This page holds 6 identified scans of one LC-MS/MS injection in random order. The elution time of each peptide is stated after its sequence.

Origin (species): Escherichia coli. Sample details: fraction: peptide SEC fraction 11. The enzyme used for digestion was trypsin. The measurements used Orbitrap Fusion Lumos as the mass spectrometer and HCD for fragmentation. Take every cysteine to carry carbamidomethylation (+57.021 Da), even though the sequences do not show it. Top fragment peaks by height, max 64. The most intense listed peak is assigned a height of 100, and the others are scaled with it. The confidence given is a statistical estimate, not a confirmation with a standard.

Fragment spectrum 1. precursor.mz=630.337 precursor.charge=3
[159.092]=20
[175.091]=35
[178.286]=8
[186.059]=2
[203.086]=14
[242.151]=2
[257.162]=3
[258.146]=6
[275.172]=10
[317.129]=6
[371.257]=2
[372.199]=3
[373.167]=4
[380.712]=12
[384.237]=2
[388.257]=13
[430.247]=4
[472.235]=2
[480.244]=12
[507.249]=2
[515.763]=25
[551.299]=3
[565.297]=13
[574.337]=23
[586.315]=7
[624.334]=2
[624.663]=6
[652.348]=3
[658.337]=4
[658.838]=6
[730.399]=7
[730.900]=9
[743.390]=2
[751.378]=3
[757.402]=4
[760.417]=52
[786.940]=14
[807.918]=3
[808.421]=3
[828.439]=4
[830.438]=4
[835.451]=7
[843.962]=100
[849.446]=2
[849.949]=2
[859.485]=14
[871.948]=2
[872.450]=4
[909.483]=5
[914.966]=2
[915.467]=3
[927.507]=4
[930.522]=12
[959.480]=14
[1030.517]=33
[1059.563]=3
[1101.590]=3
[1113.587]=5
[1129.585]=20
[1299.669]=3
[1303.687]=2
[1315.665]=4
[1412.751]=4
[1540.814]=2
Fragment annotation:
- imm(W), 159.092
- a2, 175.091
- b2, 203.086
- internal-LQ, 242.151
- y2-H2O, 257.162
- y2-NH3, 258.146
- y2, 275.172
- b3, 317.129
- y5-NH3++, 372.199
- internal-WW, 373.167
- y5++, 380.712
- internal-NLR, 384.237
- y3, 388.257
- y6++, 430.247
- internal-VWW, 472.235
- b8++, 480.244
- b9-NH3++, 507.249
- b9++, 515.763
- b10++, 565.297
- y4, 574.337
- b5, 586.315
- precursor-H2O+++, 624.334
- precursor-NH3+++, 624.663
- y10++, 652.348
- b11++, 658.337
- b11++ isotope, 658.838
- y11++, 730.399
- y11++ isotope, 730.900
- y5-NH3, 743.390
- b12++, 751.378
- y5, 760.417
- y12++, 786.940
- b13++, 807.918
- b13++ isotope, 808.421
- b7, 830.438
- y13-NH3++, 835.451
- y13++, 843.962
- y6, 859.485
- b14++, 871.948
- b14++ isotope, 872.450
- y14++, 909.483
- y7, 930.522
- b8, 959.480
- b9, 1030.517
- y8, 1059.563
- a10, 1101.590
- b10, 1129.585
- y10, 1303.687
- b11, 1315.665
Best candidate: AMNLRPFEAVWWLQK
Confidence: confident
Lower-ranked matches: nothing close
Recorded at 89.6 min

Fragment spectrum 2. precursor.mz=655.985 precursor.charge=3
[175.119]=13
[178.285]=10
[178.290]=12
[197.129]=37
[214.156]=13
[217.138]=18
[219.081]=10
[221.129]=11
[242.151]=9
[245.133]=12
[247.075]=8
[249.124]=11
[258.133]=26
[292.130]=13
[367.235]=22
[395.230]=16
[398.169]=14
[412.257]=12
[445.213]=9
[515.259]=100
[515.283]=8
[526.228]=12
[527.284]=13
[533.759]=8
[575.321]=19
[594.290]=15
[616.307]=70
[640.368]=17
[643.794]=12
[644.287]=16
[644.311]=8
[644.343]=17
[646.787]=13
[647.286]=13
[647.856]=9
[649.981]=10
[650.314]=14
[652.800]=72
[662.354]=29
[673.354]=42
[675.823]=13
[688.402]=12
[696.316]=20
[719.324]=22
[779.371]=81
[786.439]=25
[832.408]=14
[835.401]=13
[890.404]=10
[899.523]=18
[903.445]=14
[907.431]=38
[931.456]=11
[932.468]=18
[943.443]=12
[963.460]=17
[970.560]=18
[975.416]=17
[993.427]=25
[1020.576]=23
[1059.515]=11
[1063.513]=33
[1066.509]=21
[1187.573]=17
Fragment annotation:
- y1, 175.119
- a2, 214.156
- b2, 242.151
- y4++, 258.133
- internal-QY, 292.130
- b4-NH3, 395.230
- internal-PN(+0.98)GQ, 398.169
- b4, 412.257
- y7-H2O++, 445.213
- y4, 515.259
- internal-PN(+0.98)GQQ, 526.228
- b5, 575.321
- y5, 616.307
- y11-H2O++, 643.794
- y11-NH3++, 644.287
- b6-H2O, 644.343
- precursor-H2O+++, 649.981
- precursor-NH3+++, 650.314
- y11++, 652.800
- b6, 662.354
- y12++, 696.316
- y6, 779.371
- y7-NH3, 890.404
- y7, 907.431
- b9, 931.456
- b10, 1059.515
- b11, 1187.573
Best candidate: QIGIYSPN(+0.98)GQQYTPQDR
Confidence: fairly confident
Lower-ranked matches: nothing close
Recorded at 60.2 min

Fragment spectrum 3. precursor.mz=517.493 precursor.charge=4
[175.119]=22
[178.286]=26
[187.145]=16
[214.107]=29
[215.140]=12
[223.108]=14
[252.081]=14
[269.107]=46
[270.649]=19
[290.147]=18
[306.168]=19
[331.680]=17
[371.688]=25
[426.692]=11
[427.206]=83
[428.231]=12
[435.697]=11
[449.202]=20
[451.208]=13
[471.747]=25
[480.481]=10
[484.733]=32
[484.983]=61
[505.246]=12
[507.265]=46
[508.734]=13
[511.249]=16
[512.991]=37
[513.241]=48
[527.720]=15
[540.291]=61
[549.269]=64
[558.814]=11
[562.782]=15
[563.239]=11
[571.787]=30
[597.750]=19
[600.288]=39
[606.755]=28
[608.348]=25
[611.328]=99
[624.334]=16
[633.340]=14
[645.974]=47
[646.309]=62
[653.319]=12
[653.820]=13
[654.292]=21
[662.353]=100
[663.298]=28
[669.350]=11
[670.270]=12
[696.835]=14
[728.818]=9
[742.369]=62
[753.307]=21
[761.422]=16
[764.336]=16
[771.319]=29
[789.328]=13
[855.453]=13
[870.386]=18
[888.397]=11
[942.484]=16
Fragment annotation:
- y1, 175.119
- y3++, 214.107
- b2, 269.107
- y4++, 270.649
- y2, 290.147
- y5++, 306.168
- y6++, 371.688
- y3, 427.206
- y7++, 428.231
- y8++, 471.747
- y16++++, 484.733
- y16++++ isotope, 484.983
- y9++, 507.265
- precursor-H2O++++, 512.991
- precursor-NH3++++, 513.241
- b8++, 527.720
- y4, 540.291
- y10-H2O++, 562.782
- b9++, 563.239
- y10++, 571.787
- b10-H2O++, 597.750
- y15+++, 600.288
- b10++, 606.755
- y5, 611.328
- y16+++, 645.974
- y16+++ isotope, 646.309
- y11++, 653.319
- y11++ isotope, 653.820
- b11-H2O++, 654.292
- b11++, 663.298
- y12++, 696.835
- b12++, 728.818
- y6, 742.369
- b13++, 764.336
- y7, 855.453
- y8, 942.484
Best candidate: MHDKYSYEASLMALHDR
Confidence: confident
Lower-ranked matches: nothing close
Recorded at 46.3 min

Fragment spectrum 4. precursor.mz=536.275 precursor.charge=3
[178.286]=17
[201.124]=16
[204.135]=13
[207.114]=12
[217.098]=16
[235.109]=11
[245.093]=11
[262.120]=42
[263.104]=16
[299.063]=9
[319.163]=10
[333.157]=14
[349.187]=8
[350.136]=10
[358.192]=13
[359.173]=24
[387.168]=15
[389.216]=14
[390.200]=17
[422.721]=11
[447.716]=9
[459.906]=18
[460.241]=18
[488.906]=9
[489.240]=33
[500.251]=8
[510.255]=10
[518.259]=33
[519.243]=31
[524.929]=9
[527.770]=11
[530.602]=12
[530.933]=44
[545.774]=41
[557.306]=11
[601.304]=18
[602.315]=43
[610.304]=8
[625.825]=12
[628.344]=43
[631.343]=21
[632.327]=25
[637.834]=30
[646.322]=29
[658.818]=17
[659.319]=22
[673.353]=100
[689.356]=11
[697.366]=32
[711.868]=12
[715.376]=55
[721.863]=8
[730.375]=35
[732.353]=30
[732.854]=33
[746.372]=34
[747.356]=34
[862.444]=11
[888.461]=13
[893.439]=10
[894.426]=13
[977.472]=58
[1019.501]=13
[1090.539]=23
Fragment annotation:
- b2-NH3, 245.093
- b2, 262.120
- b3, 333.157
- b4-NH3, 387.168
- b5-NH3, 500.251
- y8++, 510.255
- precursor-NH3+++, 530.602
- y9++, 545.774
- y10++, 602.315
- y11++, 637.834
- y5, 646.322
- y12++, 673.353
- y13-NH3++, 721.863
- y13++, 730.375
- y7, 888.461
- y8, 1019.501
- y9, 1090.539
Best candidate: FNAAIAMNKPWSEK
Confidence: confident
Lower-ranked matches: nothing close
Recorded at 53.7 min

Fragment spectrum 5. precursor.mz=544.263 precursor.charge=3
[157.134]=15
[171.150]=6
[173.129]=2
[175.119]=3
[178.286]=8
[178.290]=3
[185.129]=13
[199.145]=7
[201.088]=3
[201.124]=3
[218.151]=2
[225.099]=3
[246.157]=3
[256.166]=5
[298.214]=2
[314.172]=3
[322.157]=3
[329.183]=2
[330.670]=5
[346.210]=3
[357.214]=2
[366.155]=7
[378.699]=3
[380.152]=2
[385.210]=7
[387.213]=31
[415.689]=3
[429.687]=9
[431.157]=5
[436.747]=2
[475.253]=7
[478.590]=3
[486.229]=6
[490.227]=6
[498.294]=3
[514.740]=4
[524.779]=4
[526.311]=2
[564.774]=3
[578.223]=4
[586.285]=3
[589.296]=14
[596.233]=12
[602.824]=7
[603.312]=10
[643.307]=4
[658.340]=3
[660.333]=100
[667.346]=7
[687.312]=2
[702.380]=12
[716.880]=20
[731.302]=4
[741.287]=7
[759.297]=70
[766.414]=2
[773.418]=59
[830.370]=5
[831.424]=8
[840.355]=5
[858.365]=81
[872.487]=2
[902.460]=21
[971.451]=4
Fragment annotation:
- y2-NH3, 201.124
- y2, 218.151
- a2, 225.099
- y6-NH3++, 322.157
- y3-NH3, 329.183
- y6++, 330.670
- y3, 346.210
- y7-NH3++, 378.699
- b6++, 380.152
- y7++, 387.213
- b7++, 429.687
- y8++, 436.747
- y4, 475.253
- b8++, 486.229
- b9++, 514.740
- b5-H2O, 578.223
- y5-NH3, 586.285
- b5, 596.233
- y5, 603.312
- y6-NH3, 643.307
- y6, 660.333
- a6, 731.302
- b6-H2O, 741.287
- b6, 759.297
- y7, 773.418
- a7, 830.370
- b7-H2O, 840.355
- b7, 858.365
- y8, 872.487
- b8, 971.451
Best candidate: N(+0.98)HLDDYVIGQEQAK
Confidence: fairly confident
Lower-ranked matches: nothing close
Recorded at 54.1 min

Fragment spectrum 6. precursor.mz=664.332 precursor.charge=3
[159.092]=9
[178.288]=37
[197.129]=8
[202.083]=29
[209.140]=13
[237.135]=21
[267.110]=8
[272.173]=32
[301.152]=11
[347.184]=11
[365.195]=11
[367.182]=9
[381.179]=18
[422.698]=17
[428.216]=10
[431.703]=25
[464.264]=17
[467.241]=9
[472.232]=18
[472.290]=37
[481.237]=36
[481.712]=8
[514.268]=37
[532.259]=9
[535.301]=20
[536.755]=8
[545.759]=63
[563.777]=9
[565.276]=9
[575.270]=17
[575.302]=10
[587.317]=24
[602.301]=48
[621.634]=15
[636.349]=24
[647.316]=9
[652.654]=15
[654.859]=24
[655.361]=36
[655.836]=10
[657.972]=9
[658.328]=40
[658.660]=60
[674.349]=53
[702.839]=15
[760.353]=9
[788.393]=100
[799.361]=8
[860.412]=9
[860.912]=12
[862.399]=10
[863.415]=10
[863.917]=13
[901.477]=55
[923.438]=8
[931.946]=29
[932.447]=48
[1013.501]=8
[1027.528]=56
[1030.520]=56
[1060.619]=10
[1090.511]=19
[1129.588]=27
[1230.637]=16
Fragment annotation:
- imm(W), 159.092
- internal-NS, 202.083
- y2, 272.173
- b6++, 381.179
- b7-H2O++, 422.698
- b7++, 431.703
- b8-H2O++, 472.232
- y4, 472.290
- b8++, 481.237
- b9-H2O++, 536.755
- b9++, 545.759
- b5, 575.270
- y5, 587.317
- b10++, 602.301
- y16+++, 621.634
- precursor-H2O+++, 658.328
- precursor-NH3+++, 658.660
- y6, 674.349
- b12++, 702.839
- b13++, 760.353
- y7, 788.393
- b15++, 860.412
- b15++ isotope, 860.912
- b7, 862.399
- y15++, 863.415
- y15++ isotope, 863.917
- y8, 901.477
- y16-NH3++, 923.438
- y16++, 931.946
- y16++ isotope, 932.447
- y9-NH3, 1013.501
- y9, 1030.520
- b9, 1090.511
- y10, 1129.588
- y11, 1230.637
Best candidate: KHN(+0.98)GHWTVELNSDSIPR
Confidence: fairly confident
Lower-ranked matches: nothing close
Recorded at 45.3 min